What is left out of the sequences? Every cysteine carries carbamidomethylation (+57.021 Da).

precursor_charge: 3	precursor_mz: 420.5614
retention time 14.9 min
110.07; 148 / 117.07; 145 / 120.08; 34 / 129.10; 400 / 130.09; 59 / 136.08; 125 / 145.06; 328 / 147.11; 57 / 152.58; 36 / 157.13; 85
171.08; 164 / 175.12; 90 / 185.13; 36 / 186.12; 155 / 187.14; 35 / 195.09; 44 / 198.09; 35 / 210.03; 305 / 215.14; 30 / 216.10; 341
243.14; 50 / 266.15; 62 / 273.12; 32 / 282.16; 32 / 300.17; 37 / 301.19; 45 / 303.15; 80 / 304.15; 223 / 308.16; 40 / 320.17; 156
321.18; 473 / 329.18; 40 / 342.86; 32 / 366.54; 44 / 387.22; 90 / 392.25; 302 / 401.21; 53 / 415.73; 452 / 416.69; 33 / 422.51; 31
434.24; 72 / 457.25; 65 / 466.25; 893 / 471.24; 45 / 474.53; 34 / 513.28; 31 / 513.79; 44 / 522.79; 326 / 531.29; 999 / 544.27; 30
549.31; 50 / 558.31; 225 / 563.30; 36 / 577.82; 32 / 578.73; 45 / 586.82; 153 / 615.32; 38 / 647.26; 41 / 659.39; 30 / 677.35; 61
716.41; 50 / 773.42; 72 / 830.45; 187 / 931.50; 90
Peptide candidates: {"SGALTGGGKPTTGR": 0.99}
Error: -0.5 ppm
Bonds covered: 11 of 13
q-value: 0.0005
Source protein: Chromosome condensation protein dpy-27 (dpy-27, P48996)
Protein's organism: Caenorhabditis elegans
Neutral mass: 1258.662 Da
Order not fixed by the main ion series: T11-G13
Fragment annotation: y1 at 175.12, y4 at 434.24, y5 at 531.29, y5++ at 266.15, y6 at 659.39, y7 at 716.41, y8 at 773.42, y8++ at 387.22, y9 at 830.45, y9++ at 415.73, y10 at 931.50, y10++ at 466.25, y11++ at 522.79, y12++ at 558.31, y13++ at 586.82, b2 at 145.06, b3 at 216.10, b4 at 329.18, b7 at 544.27, y5-H2O at 513.28, y10-H2O++ at 457.25, y11-H2O++ at 513.79, y12-H2O++ at 549.31, y13-H2O++ at 577.82, b3-H2O at 198.09, a2 at 117.07, a4 at 301.19, int. AL-CO at 157.13, int. AL at 185.13, int. GK at 186.12, int. LT-CO at 187.14, int. LT at 215.14, int. GGK at 243.14, int. TGGG at 273.12, int. GGGK at 300.17

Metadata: Organism of origin: Caenorhabditis elegans. Sample details: treatment: BS3 cross-linking; dose: 0.5 mM BS3; extract: in-gel trypsin digest of cross-linked bands. Proteins were cut into peptides with trypsin. Mass spectrometer used: Orbitrap Ascend.